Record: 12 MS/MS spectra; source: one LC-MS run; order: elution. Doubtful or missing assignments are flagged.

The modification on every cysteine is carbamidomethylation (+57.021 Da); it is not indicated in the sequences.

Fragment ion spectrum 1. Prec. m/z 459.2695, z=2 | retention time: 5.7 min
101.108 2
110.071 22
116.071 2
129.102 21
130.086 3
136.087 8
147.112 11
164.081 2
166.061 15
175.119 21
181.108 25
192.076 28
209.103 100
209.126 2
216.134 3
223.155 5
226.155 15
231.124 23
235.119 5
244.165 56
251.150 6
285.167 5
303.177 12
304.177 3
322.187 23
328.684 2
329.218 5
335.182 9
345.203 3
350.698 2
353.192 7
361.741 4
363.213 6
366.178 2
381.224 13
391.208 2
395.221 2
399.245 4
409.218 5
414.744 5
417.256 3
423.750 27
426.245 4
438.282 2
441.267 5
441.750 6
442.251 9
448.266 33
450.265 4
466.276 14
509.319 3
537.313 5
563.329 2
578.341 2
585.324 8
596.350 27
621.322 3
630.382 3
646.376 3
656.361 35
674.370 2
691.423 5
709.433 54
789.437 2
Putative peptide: AHLSKHPK
Certainty: high, 99%
Other candidates: -
Modifications: none | Chemical formula: C41H68N14O10 | Bond coverage: 7 of 7 | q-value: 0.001 | Organism: Homo sapiens | Stretches of unproven order: none
Fragment matches:
mz,ion
101.108,imm. K
110.071,imm. H
129.102,y1-H2O
130.086,y1-NH3
147.112,y1
181.108,a2
209.103,b2
216.134,internal SK
223.155,internal HL-CO
226.155,y2-H2O
235.119,internal HP
244.165,y2
251.150,internal HL
304.177,b3-H2O
322.187,b3
328.684,b6-H2O++
329.218,internal LSK
335.182,internal SKH-H2O
353.192,internal SKH
363.213,y3-H2O
381.224,y3
391.208,b4-H2O
409.218,b4
414.744,y7-H2O++
423.750,y7++
450.265,p-H2O++
466.276,internal HLSK
509.319,y4
537.313,b5
578.341,y5-H2O
596.350,y5
646.376,a6
656.361,b6-H2O
674.370,b6
691.423,y6-H2O
709.433,y6

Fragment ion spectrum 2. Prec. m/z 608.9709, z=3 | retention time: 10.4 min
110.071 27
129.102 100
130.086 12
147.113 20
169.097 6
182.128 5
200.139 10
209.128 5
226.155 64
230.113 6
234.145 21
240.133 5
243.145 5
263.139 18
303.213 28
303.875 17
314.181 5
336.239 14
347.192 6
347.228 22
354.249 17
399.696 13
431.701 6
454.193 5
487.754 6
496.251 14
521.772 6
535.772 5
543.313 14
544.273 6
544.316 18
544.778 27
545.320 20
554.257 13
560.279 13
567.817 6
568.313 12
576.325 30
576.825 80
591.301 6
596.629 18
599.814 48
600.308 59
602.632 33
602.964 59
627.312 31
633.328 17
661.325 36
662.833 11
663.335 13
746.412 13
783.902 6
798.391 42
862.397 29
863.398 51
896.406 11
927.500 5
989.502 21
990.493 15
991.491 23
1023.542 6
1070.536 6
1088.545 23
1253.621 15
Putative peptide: QEGGKAPASSLHTQEAGR picked at isotope +1
Certainty: fairly high, 90%
Other candidates: -
Modifications: none | Chemical formula: C74H122N26O28 | Bond coverage: 6 of 17 | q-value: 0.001 | Organism: Homo sapiens | Stretches of unproven order: Q1-E2, G3-K5, P7-L11, Q14-R18
Fragment matches:
mz,ion
110.071,imm. H
230.113,a2
240.133,internal APA
243.145,internal GGK
314.181,internal GGKA
399.696,y7++
554.257,b6-NH3
560.279,y5
602.632,p-H2O+++
602.964,p-NH3+++
627.312,y12++
661.325,y6
662.833,y13++
663.335,y13++ iso1
783.902,y16++
798.391,y7
896.406,b10-NH3
1253.621,y12

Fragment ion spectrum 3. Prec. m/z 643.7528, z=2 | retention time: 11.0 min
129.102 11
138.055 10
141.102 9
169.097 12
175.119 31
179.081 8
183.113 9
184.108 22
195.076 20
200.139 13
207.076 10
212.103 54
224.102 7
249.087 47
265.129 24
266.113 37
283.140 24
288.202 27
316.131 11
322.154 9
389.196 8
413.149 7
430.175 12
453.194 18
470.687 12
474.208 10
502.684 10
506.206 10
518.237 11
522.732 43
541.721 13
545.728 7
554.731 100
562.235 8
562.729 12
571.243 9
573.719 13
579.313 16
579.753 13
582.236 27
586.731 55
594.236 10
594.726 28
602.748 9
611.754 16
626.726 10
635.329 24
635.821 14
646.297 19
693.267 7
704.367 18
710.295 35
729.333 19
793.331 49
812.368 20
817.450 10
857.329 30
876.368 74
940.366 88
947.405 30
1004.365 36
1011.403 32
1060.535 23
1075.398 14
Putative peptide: NPAMM(+31.99)QEMM(+15.99)R
Certainty: medium, 65%
Other candidates: NPAM(+31.99)MQEMM(+15.99)R, very low, 20%
The fragments leave the site open.
Fragment matches under the best match:
mz,ion
175.119,y1
184.108,a2
195.076,b2-NH3
212.103,b2
265.129,b3-H2O
266.113,b3-NH3
283.140,b3
322.154,y2
389.196,y3-CH4SO
453.194,y3
470.687,y7-CH4SO++
502.684,y7++
518.237,y4-CH4SO
554.731,y9-CH4SO++
582.236,y4
586.731,y9++
611.754,p-CH4SO++
646.297,y5-CH4SO
693.267,y5-NH3
710.295,y5
940.366,y7-CH4SO
1004.365,y7
1011.403,y8-CH4SO
1075.398,y8

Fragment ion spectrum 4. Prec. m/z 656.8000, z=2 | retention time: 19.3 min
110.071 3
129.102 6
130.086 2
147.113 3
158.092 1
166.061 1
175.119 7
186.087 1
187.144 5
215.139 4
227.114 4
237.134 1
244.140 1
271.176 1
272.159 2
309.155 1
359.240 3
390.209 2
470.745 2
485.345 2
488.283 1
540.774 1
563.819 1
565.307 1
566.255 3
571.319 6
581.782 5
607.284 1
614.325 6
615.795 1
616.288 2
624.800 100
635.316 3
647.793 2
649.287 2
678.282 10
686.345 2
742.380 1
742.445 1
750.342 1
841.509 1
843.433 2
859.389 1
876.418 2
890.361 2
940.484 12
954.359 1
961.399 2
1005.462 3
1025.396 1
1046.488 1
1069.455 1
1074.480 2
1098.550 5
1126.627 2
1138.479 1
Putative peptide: SREW(+3.99)DM(+15.99)EALR
Certainty: fairly high, 90%
Other candidates: -
Modifications: oxidation to kynurenine on W4 and oxidation on M6 | Chemical formula: C53H85N17O20S | Bond coverage: 7 of 9 | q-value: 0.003 | Organism: Homo sapiens | Stretches of unproven order: S1-R2, E3-W4
Fragment matches:
mz,ion
158.092,y1-NH3
175.119,y1
227.114,b2-NH3
244.140,b2
271.176,y2-NH3
309.155,y5-H2O++
359.240,y3
488.283,y4
571.319,y5-CH4SO
624.800,p-CH4SO++
635.316,y5
647.793,p-H2O++
678.282,b5
686.345,y6-CH4SO
750.342,y6
876.418,y7-CH4SO
890.361,b7-CH4SO
954.359,b7
961.399,b8-CH4SO
1005.462,y8-CH4SO
1025.396,b8
1069.455,y8
1074.480,b9-CH4SO
1138.479,b9

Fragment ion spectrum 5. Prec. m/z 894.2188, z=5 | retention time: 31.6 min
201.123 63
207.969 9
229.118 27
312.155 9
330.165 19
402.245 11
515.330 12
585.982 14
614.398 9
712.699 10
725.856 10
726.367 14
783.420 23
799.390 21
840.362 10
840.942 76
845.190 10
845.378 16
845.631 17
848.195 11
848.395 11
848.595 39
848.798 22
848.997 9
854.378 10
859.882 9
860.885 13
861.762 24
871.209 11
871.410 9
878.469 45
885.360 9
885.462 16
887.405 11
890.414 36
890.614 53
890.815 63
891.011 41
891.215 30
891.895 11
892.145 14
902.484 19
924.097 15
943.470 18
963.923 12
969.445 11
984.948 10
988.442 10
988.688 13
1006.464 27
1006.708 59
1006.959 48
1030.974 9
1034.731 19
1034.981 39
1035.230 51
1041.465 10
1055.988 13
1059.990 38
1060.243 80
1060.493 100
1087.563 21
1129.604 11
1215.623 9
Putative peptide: DLTLSTRPEEGCSLHEEDTQRHETYHQQGQCQVLVQR picked at isotope +2
Certainty: fairly high, 85%
Other candidates: -
Modifications: only the fixed ones | Chemical formula: C183H290N60O67S2 | Bond coverage: 11 of 36 | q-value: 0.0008 | Organism: Homo sapiens | Stretches of unproven order: D1-L2, L4-L14, H15-D18, T19-H26, G29-Q30, C31-Q32, V35-R37
Fragment matches:
mz,ion
201.123,a2
229.118,b2
312.155,b3-H2O
330.165,b3
402.245,y3
515.330,y4
614.398,y5
799.390,y19+++
848.195,y35^5
848.395,y35^5 iso1
848.595,y35^5 iso2
848.798,y35^5 iso3
885.462,y7-NH3
890.414,p-NH3^5
890.614,p-NH3^5 iso1
890.815,p-NH3^5 iso2
891.011,p-NH3^5 iso3
902.484,y7
969.445,y23+++
1041.465,b26+++
1087.563,y9
1215.623,y10

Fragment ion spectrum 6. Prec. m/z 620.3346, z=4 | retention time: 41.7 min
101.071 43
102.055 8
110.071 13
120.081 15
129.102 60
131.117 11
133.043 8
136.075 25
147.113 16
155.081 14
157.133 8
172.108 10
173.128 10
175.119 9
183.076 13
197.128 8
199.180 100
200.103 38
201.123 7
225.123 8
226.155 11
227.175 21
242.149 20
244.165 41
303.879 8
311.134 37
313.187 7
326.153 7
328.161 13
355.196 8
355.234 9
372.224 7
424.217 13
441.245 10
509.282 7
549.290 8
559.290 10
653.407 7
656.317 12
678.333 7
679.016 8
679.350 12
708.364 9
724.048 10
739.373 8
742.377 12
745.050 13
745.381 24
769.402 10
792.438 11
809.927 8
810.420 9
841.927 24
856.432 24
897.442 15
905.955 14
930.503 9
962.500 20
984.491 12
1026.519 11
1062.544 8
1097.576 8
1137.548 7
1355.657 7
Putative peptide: LLQAQLQAQKEELQSLM(+15.99)HQPK picked at isotope +1
Certainty: high, 99%
Other candidates: -
Modifications: oxidation on M17 | Chemical formula: C107H181N31O34S | Bond coverage: 17 of 20 | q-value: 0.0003 | Organism: Homo sapiens | Stretches of unproven order: A8-Q9
Fragment matches:
mz,ion
101.071,imm. Q
102.055,imm. E
110.071,imm. H
129.102,y1-H2O
147.113,y1
172.108,internal QA-CO
173.128,internal SL-CO
199.180,a2
200.103,internal QA
201.123,internal SL
226.155,y2-H2O
227.175,b2
242.149,internal LQ
244.165,y2
313.187,internal LQA
328.161,internal QAQ
355.196,y3-NH3
355.234,b3
372.224,y3
441.245,internal LQAQ
509.282,y4
549.290,y9++
656.317,y5
678.333,y11++
708.364,y18+++
742.377,y12++
769.402,y6
792.438,y7-CH4SO
809.927,y14-CH4SO++
841.927,y14++
856.432,y7
897.442,y15-NH3++
905.955,y15++
930.503,y16-CH4SO++
962.500,y16++
984.491,y8
1026.519,y17++
1097.576,y9
1355.657,y11

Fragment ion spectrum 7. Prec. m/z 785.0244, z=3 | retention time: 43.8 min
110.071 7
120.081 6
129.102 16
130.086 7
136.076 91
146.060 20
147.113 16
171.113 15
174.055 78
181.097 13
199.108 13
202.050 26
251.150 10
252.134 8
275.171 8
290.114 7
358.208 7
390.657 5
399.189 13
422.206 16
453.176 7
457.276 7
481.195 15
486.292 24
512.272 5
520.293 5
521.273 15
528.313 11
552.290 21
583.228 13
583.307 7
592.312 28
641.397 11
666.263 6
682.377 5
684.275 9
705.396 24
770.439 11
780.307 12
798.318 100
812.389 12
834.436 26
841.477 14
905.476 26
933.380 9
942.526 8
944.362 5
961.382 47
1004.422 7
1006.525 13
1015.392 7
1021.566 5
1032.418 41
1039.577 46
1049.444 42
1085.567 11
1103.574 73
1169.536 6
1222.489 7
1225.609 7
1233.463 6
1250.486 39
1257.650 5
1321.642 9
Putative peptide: HLCGDTNYAW(+31.99)PTAEIAVM(+15.99)GAK
Certainty: fairly high, 90%
Other candidates: -
Modifications: dioxidation on W10 and oxidation on M18 | Chemical formula: C101H153N27O34S2 | Bond coverage: 16 of 20 | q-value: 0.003 | Organism: Homo sapiens | Stretches of unproven order: H1-L2, C3-D5, G19-A20
Fragment matches:
mz,ion
110.071,imm. H
129.102,y1-H2O
130.086,y1-NH3
136.076,imm. Y
147.113,y1
171.113,internal AV
181.097,internal PT-H2O
199.108,internal PT
251.150,b2
275.171,y3
290.114,internal AW(+31.99)
358.208,y4-CH4SO
390.657,b7-H2O++
399.189,internal PTAE
422.206,y4
453.176,internal YAW(+31.99)
457.276,y5-CH4SO
481.195,b8++
512.272,internal PTAEI
520.293,y11-CH4SO++
521.273,y5
528.313,y6-CH4SO
552.290,y11++
583.228,b5
583.307,internal PTAEIA
592.312,y6
641.397,y7-CH4SO
666.263,b6-H2O
684.275,b6
705.396,y7
770.439,y8-CH4SO
780.307,b7-H2O
798.318,b7
834.436,y8
841.477,y9-CH4SO
905.476,y9
942.526,y10-CH4SO
944.362,b8-NH3
961.382,b8
1004.422,a9
1006.525,y10
1015.392,b9-NH3
1032.418,b9
1039.577,y11-CH4SO
1085.567,y11-H2O
1103.574,y11
1222.489,a10
1233.463,b10-NH3
1250.486,b10
1257.650,y12-CH4SO
1321.642,y12

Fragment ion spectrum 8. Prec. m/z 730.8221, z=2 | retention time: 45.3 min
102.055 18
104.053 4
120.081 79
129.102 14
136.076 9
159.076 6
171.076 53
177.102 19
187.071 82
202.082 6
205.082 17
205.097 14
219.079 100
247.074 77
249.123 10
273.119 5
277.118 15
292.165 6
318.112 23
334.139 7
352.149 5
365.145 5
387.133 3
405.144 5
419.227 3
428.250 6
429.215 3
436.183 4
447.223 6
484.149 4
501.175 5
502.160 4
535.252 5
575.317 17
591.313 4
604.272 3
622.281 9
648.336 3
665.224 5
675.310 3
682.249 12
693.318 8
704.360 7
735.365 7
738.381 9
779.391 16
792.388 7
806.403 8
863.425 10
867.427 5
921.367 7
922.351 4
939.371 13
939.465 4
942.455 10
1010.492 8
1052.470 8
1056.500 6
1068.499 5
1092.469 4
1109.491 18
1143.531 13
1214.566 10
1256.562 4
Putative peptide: DMASNYKELGFQ(+0.98)G
Certainty: high, 99%
Other candidates: -
Modifications: deamidation on Q12 | Chemical formula: C63H93N15O23S | Bond coverage: 8 of 12 | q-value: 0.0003 | Organism: Homo sapiens | Stretches of unproven order: D1-M2, K7-L9, Q12-G13
Fragment matches:
mz,ion
102.055,imm. E
104.053,imm. M
120.081,imm. F
136.076,imm. Y
159.076,internal AS
177.102,internal GF-CO
187.071,y2-H2O
202.082,internal SN
205.082,y2
205.097,internal GF
219.079,a2
247.074,b2
249.123,internal FQ(+0.98)-CO
273.119,internal ASN
277.118,internal FQ(+0.98)
292.165,internal YK
318.112,b3
334.139,y3-H2O
352.149,y3
365.145,internal SNY
387.133,b4-H2O
405.144,b4
428.250,internal KELG
436.183,internal ASNY
447.223,internal ELGF
501.175,b5-H2O
502.160,b5-NH3
535.252,internal NYKE
665.224,b6-NH3
682.249,b6
779.391,y7
922.351,b8-NH3
942.455,y8
1052.470,b9
1056.500,y9
1092.469,b10-NH3
1109.491,b10
1143.531,y10
1214.566,y11
1256.562,b11

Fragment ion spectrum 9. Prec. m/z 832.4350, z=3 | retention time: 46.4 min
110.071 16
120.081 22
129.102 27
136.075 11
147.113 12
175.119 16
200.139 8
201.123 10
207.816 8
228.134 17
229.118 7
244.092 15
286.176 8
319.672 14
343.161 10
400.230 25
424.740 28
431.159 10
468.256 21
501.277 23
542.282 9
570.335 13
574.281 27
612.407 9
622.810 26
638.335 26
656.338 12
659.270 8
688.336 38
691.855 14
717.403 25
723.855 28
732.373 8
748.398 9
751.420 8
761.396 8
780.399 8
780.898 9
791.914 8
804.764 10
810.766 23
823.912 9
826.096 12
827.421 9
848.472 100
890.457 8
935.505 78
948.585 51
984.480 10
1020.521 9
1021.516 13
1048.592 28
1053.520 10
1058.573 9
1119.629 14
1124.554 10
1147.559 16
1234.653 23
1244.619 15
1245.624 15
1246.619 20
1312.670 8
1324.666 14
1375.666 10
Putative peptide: RKGVEFPM(+15.99)ADLDALSPIHTPQR picked at isotope +1
Certainty: fairly high, 95%
Other candidates: -
Modifications: oxidation on M8 | Chemical formula: C109H176N32O33S | Bond coverage: 13 of 21 | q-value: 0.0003 | Organism: Homo sapiens | Stretches of unproven order: R1-E5, P7-D10, P20-Q21
Fragment matches:
mz,ion
110.071,imm. H
120.081,imm. F
175.119,y1
201.123,internal LS
229.118,internal VE
319.672,y5++
400.230,y3
424.740,y7++
431.159,internal PM(+15.99)AD
468.256,y8++
501.277,y4
570.335,b5
574.281,b10++
638.335,y5
659.270,internal PM(+15.99)ADLD
688.336,b12++
717.403,b6
723.855,b13++
751.420,y6
780.399,b14++
780.898,b14++ iso1
810.766,p-CH4SO+++
823.912,b15++
826.096,p-H2O+++
848.472,y7
935.505,y8
1048.592,y9
1119.629,y10
1147.559,b10
1234.653,y11
1375.666,b12

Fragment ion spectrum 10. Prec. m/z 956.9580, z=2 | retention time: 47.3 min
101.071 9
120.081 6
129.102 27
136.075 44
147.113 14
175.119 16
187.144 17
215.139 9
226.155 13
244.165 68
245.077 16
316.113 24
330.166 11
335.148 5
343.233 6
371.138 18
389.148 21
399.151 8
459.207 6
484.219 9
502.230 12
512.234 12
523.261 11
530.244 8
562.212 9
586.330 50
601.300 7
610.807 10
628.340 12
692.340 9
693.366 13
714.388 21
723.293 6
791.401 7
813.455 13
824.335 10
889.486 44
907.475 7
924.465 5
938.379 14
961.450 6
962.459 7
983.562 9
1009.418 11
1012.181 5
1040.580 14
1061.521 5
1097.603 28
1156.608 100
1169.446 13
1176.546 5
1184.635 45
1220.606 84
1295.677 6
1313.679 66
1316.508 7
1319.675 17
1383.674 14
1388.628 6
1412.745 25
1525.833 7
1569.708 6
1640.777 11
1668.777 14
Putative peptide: TIDEAYPSM(+15.99)PVGITGW(+3.99)R
Certainty: fairly high, 85%
Other candidates: -
Modifications: oxidation on M9 and oxidation to kynurenine on W16 | Chemical formula: C84H129N21O28S | Bond coverage: 9 of 16 | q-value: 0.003 | Organism: Homo sapiens | Stretches of unproven order: T1-I2, P7-M9, P10-V11, G12-I13, T14-W16
Fragment matches:
mz,ion
136.075,imm. Y
175.119,y1
187.144,a2
215.139,b2
316.113,internal DEA
330.166,b3
459.207,b4
512.234,b5-H2O
523.261,y4
530.244,b5
610.807,y11++
692.340,y12++
693.366,y6
889.486,y8
1156.608,y11-CH4SO
1220.606,y11
1319.675,y12-CH4SO
1383.674,y12

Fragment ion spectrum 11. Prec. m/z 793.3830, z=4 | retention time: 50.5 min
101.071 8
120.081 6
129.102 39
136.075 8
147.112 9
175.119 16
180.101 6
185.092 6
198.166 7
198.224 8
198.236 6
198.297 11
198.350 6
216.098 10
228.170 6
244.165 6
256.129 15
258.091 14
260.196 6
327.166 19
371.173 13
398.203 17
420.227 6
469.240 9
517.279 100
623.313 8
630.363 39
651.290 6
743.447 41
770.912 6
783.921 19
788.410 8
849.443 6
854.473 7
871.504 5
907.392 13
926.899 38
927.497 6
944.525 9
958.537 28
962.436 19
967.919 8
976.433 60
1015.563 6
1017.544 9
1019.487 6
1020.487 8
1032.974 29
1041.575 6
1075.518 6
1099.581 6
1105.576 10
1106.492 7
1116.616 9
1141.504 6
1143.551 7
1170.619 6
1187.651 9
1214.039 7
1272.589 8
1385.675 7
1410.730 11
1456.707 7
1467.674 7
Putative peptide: VKEFCENLSADCRENVIM(+15.99)SQILPCIK picked at isotope +1
Certainty: high, 99%
Other candidates: -
Modifications: oxidation on M18 | Chemical formula: C133H221N37O44S4 | Bond coverage: 14 of 25 | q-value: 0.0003 | Organism: Homo sapiens | Stretches of unproven order: V1-K2, E3-N7, S9-N15
Fragment matches:
mz,ion
101.071,imm. Q
120.081,imm. F
129.102,y1-H2O
147.112,y1
216.098,internal SQ
228.170,b2
258.091,internal PC
260.196,y2
371.173,internal LPC
420.227,y3
517.279,y4
630.363,y5
651.290,b16+++
743.447,y6
854.473,y7-NH3
871.504,y7
907.392,b7
926.899,b15++
958.537,y8
967.919,b16-NH3++
976.433,b16++
1020.487,b8
1032.974,b17++
1041.575,y9-CH4SO
1075.518,y18++
1105.576,y9
1106.492,b18++
1141.504,b19-NH3++
1214.039,b20++

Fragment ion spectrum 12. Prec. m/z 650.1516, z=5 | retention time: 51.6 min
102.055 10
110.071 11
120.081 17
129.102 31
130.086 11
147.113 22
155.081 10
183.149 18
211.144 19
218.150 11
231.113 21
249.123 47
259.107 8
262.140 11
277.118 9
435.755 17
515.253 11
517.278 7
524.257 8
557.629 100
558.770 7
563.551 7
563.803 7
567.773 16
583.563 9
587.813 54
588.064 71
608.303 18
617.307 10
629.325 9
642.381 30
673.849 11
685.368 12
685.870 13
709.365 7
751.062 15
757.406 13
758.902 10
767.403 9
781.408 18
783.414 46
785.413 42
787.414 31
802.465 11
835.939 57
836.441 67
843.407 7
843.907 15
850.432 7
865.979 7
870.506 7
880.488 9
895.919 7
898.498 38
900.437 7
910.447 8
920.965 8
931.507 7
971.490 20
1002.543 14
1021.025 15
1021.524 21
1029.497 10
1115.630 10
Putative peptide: VGKGELGSGLPPLVTSADEHSVLAEEDKVAIK picked at isotope +1
Certainty: fairly high, 90%
Other candidates: -
Modifications: none | Chemical formula: C142H237N37O49 | Bond coverage: 11 of 31 | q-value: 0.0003 | Organism: Homo sapiens | Stretches of unproven order: V1-G9, P12-L13, S16-V22, E26-I31
Fragment matches:
mz,ion
102.055,imm. E
110.071,imm. H
129.102,a2
130.086,y1-NH3
147.113,y1
751.062,y21+++
767.403,b9-H2O
783.414,y22+++
785.413,b9
802.465,y7
870.506,a10
880.488,b10-H2O
898.498,b10
920.965,y17++
931.507,y8
971.490,y18++
1002.543,y9
1021.025,y19++
1021.524,y19++ iso1
1115.630,y10

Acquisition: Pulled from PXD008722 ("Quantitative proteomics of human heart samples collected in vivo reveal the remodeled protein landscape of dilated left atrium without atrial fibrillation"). Sample from Homo sapiens. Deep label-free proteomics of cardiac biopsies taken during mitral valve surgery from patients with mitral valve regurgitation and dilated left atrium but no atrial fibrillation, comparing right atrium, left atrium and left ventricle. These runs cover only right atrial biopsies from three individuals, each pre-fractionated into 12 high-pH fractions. Conditions of this sample: material: right atrium biopsy; clinical group: mitral valve regurgitation; fraction: 1. Protease used: trypsin. Fragment spectra were generated by HCD and measured on Q Exactive.